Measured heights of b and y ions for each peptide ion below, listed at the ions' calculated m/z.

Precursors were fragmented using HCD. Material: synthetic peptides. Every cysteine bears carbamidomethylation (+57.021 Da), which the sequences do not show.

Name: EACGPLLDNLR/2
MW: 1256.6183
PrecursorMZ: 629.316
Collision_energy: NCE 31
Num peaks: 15
175.12 9 y1
201.09 6 b2
288.20 5 y2
361.12 10 b3
402.25 23 y3
418.14 2 b4
420.75 41 y7²⁺
449.26 8 y8²⁺
517.27 56 y4
529.28 21 y9²⁺
630.36 64 y5
743.44 19 y6
840.49 85 y7
897.52 100 y8
1057.55 23 y9

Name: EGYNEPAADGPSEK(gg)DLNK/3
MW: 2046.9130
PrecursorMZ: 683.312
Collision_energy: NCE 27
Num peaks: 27
147.11 2 y1
187.07 3 b2
261.16 5 y2
350.13 2 b3
374.24 3 y3
464.18 2 b4
489.27 4 y4
522.77 7 y8²⁺
551.28 10 y9²⁺
593.22 4 b5
608.79 6 y10²⁺
644.31 9 y11²⁺
679.83 8 y12²⁺
728.36 100 y13²⁺
731.40 4 y5
761.31 1 b7
792.88 7 y14²⁺
849.90 6 y15²⁺
860.45 3 y6
931.43 2 y16²⁺
947.48 3 y7
959.94 2 y17²⁺
1044.53 6 y8
1101.55 10 y9
1216.58 6 y10
1358.65 1 y12
1455.71 2 y13

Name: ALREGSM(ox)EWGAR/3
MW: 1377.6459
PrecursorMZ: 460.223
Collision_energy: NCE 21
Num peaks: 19
175.12 5 y1
185.13 13 b2
245.13 5 y4²⁺
246.16 3 y2
303.18 100 y3
341.23 3 b3
381.18 28 b7²⁺
383.17 18 y6²⁺
445.71 40 b8²⁺
489.26 97 y4
527.29 3 b5
538.75 20 b9²⁺
597.77 40 y10²⁺
602.77 14 b11²⁺
614.33 22 b6
618.30 67 y5
654.31 5 y11²⁺
761.36 19 b7
890.40 40 b8

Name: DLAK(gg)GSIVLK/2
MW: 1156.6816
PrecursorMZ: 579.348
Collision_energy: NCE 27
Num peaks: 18
147.11 20 y1
229.12 42 b2
260.20 21 y2
300.16 15 b3
359.27 11 y3
429.77 21 y7²⁺
465.29 100 y8²⁺
472.35 4 y4
521.83 20 y9²⁺
542.29 18 b4
559.38 6 y5
616.40 91 y6
686.35 1 b6
799.43 4 b7
858.54 35 y7
898.50 7 b8
929.58 37 y8
1011.58 6 b9

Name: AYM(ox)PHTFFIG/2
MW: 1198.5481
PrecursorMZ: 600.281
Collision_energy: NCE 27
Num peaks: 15
189.12 23 y2
235.11 8 b2
336.19 2 y3
382.14 5 b3
432.69 6 b7²⁺
483.23 3 y8²⁺
506.22 13 b8²⁺
562.77 2 b9²⁺
616.25 2 b5
717.30 3 b6
721.37 5 y6
818.42 17 y7
864.37 19 b7
965.45 12 y8
1011.44 100 b8

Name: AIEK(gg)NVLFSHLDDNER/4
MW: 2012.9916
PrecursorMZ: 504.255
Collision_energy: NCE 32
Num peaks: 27
175.12 11 y1
185.13 30 b2
304.16 3 y2
314.17 3 b3
385.21 2 b6²⁺
418.20 21 y3
449.70 78 y7²⁺
456.25 6 b11³⁺
493.22 59 y8²⁺
533.23 20 y4
556.31 5 b4
566.75 100 y9²⁺
567.62 3 y13³⁺
610.63 2 y14³⁺
623.30 95 y10²⁺
648.26 60 y5
670.35 12 b5
672.83 14 y11²⁺
729.85 17 y12²⁺
761.34 67 y6
769.42 14 b6
850.92 2 y13²⁺
898.40 19 y7
915.44 1 y14²⁺
985.43 25 y8
1132.50 9 y9
1245.59 2 y10

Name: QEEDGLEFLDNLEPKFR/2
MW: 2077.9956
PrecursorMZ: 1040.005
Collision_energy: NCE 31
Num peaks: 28
175.12 11 y1
258.11 13 b2
322.19 11 y2
387.15 9 b3
450.28 4 y3
502.18 4 b4
547.34 100 y4
559.20 5 b5
639.85 3 y10²⁺
672.28 6 b6
676.38 21 y5
704.37 2 y11²⁺
760.91 1 y12²⁺
789.46 14 y6
801.33 5 b7
846.93 3 y14²⁺
903.50 46 y7
911.45 6 y15²⁺
948.39 1 b8
975.98 2 y16²⁺
1018.53 44 y8
1131.62 33 y9
1176.51 1 b10
1278.68 50 y10
1407.73 27 y11
1520.81 3 y12
1577.83 8 y13
1692.86 3 y14

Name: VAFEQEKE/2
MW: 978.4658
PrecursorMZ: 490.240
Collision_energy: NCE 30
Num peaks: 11
148.06 9 y1
171.11 55 b2
276.16 19 y2
318.18 6 b3
405.19 40 y6²⁺
440.71 2 y7²⁺
447.22 3 b4
533.26 21 y4
662.30 32 y5
809.37 100 y6
880.40 67 y7

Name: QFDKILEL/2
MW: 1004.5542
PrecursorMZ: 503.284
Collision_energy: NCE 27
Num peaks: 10
132.10 100 y1
261.14 19 y2
374.23 4 y3
437.74 20 b7²⁺
615.41 4 y5
632.34 7 b5
730.43 26 y6
745.42 11 b6
874.47 37 b7
877.50 10 y7

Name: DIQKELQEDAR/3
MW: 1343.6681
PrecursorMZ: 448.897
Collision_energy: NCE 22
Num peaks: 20
175.12 2 y1
229.12 23 b2
246.16 22 y2
309.65 3 y5²⁺
357.18 3 b3
361.18 10 y3
364.20 2 b6²⁺
366.19 1 y6²⁺
428.23 3 b7²⁺
485.27 1 b4
490.23 30 y4
494.76 26 y8²⁺
550.27 100 b9²⁺
558.79 92 y9²⁺
614.31 9 b5
615.33 4 y10²⁺
618.28 12 y5
727.40 6 b6
731.37 4 y6
860.41 5 y7

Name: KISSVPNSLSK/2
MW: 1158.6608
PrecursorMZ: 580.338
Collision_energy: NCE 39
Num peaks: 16
147.11 8 y1
234.14 22 y2
242.19 8 b2
329.22 4 b3
347.23 7 y3
416.25 4 b4
434.26 14 y4
515.32 8 b5
548.30 6 y5
645.36 100 y6
726.41 4 b7
744.43 6 y7
813.45 4 b8
831.46 5 y8
918.49 29 y9
1031.57 6 y10

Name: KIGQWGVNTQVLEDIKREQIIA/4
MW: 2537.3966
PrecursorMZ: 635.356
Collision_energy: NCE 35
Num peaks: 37
203.14 36 y2
242.19 15 b2
299.21 5 b3
307.18 5 b5²⁺
335.69 28 b6²⁺
365.22 9 y6²⁺
427.27 29 b4
429.26 3 y7²⁺
476.28 3 y12³⁺
485.81 21 y8²⁺
492.77 40 b9²⁺
543.32 8 y9²⁺
573.32 5 y5
607.84 16 y10²⁺
613.35 34 b5
662.87 5 b12²⁺
664.38 60 y11²⁺
670.37 100 b6
699.05 3 b18³⁺
713.92 76 y12²⁺
727.39 8 b13²⁺
729.43 16 y6
769.44 78 b7
777.95 26 y13²⁺
779.43 4 b20³⁺
828.47 28 y14²⁺
857.52 12 y7
883.48 35 b8
885.49 34 y15²⁺
935.03 4 y16²⁺
963.54 4 y17²⁺
970.60 9 y8
984.53 8 b9
1085.63 10 y9
1214.67 11 y10
1327.76 8 y11
1426.83 1 y12

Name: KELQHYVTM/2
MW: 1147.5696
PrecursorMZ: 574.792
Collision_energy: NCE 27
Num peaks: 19
150.06 23 y1
251.11 100 y2
258.14 3 b2
318.68 10 b5²⁺
350.17 5 y3
371.23 3 b3
400.21 57 b6²⁺
449.74 64 b7²⁺
499.29 4 b4
500.27 58 b8²⁺
513.24 3 y4
636.35 39 b5
650.30 12 y5
778.36 3 y6
799.41 32 b6
891.44 7 y7
898.48 73 b7
999.53 8 b8
1020.48 8 y8